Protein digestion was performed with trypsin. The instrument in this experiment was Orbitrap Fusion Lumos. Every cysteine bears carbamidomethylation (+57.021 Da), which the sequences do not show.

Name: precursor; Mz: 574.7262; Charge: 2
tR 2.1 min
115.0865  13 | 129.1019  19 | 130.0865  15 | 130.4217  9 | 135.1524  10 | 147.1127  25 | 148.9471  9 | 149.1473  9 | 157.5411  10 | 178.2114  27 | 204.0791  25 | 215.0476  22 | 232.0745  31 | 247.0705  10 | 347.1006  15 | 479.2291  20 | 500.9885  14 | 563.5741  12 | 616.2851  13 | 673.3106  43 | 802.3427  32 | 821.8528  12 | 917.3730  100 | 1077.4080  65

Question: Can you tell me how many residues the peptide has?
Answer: Peptide length = 10 residues.

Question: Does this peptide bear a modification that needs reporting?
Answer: The answer is no.

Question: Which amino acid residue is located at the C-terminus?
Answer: Lysine, written K.

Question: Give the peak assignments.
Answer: y1 +K (147.1127), y4 +CTA (479.2291), y5 +H (616.2851), y6 +G (673.3106), y7 +E (802.3427), y8 +D (917.3730), y9 +C (1077.4080), b2 +AC (232.0745), b3 +D (347.1006), y1-H2O (129.1019), y1-NH3 (130.0865), a2 (204.0791)

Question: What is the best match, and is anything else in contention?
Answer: ACDEGHCTAK
Conf.: almost certain

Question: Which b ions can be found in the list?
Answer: b2 and b3.